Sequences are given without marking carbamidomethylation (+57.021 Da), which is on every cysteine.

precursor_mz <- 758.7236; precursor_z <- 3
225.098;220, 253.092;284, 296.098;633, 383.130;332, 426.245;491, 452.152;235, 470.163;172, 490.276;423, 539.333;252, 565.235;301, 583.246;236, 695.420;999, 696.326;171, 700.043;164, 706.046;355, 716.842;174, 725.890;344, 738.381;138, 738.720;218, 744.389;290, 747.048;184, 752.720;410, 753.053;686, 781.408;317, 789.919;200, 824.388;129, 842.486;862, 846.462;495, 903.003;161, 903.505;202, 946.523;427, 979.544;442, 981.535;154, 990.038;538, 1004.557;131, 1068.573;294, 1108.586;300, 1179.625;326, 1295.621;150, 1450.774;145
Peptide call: [+43.0058]-DHSSLLQGTLAEHFGVLPGPR 99%
PTMs: carbamylation on the N-terminus | Chemical formula: C100H156N30O31 | Precursor mass error: -2.8 ppm | Share of listed intensity explained: 86% | Organism: Homo sapiens | Measured neutral mass: 2273.149 Da | Residues whose order the peaks leave open: G8-L10, G15-V16, P18-R21
Fragment assignments: [(695.420, "y7"), (842.486, "y8"), (753.053, "p-NH3 3+"), (296.098, "b2"), (990.038, "y19 2+"), (846.462, "y16 2+"), (426.245, "y4"), (979.544, "y9"), (946.523, "y18 2+"), (490.276, "y9 2+"), (752.720, "p-H2O 3+"), (706.046, "y20 3+"), (725.890, "y14 2+"), (383.130, "b3"), (1179.625, "y11"), (781.408, "y15-NH3 2+"), (565.235, "b5-H2O"), (1108.586, "y10"), (539.333, "y5"), (583.246, "b5"), (452.152, "b4-H2O"), (225.098, "int(HS)"), (903.505, "y17 2+ 13C"), (789.919, "y15 2+"), (716.842, "b13 2+"), (470.163, "b4"), (696.326, "b6"), (903.003, "y17 2+"), (1295.621, "b12"), (1450.774, "y14"), (824.388, "b7")]

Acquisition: The biological material was derived from Homo sapiens. Conditions of this sample: strain: BT-474; material: cultured breast cancer cells; extract: full proteome, hydrophilic strong anion exchange fractionation; fraction: 10. Peptides were produced with trypsin as the protease. MS2 fragmentation method: HCD.